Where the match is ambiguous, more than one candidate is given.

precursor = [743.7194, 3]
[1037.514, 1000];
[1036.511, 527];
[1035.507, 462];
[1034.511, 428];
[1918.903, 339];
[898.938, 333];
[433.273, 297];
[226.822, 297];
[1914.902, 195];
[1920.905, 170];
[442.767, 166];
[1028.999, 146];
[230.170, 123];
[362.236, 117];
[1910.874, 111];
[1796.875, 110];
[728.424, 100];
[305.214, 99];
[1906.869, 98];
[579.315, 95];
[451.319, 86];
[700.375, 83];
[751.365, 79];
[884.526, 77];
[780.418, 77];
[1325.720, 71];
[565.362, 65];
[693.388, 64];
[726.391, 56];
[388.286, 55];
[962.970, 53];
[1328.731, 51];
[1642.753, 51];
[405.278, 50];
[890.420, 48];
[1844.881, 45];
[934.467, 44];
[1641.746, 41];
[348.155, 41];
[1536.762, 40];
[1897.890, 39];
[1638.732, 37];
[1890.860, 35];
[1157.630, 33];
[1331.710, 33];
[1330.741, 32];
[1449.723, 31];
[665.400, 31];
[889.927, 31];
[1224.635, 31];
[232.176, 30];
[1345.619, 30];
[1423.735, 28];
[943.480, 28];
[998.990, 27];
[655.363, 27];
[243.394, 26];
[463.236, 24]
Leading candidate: [+304.2071]-GAPYSYESADRYNK[+304.2071], probability 99%
Chemical formula: C87[13C]14H151N21[15N]4O31; Precursor mass error: +0.2 ppm; Intensity explained: 30%; Observed mass: 2228.136 Da; Stretches of unproven order: P3-Y4, S8-D10
Labelled peaks: 305.214: tag ion | 348.155: internal PYS | 362.236: b1 | 405.278: a2 | 433.273: b2 | 442.767: y4++ | 451.319: y1 | 565.362: y2 | 579.315: y7++ | 693.388: b4 | 728.424: y3 | 751.365: b11++ | 780.418: b5 | 884.526: y4 | 890.420: y12-NH3++ | 898.938: y12++ | 934.467: y13++ | 943.480: b6 | 1157.630: y7 | 1345.619: b10 | 1449.723: y9 | 1536.762: y10 | 1796.875: y12

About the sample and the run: Digestion protease: trypsin. Note that the instrument was Orbitrap Fusion Lumos.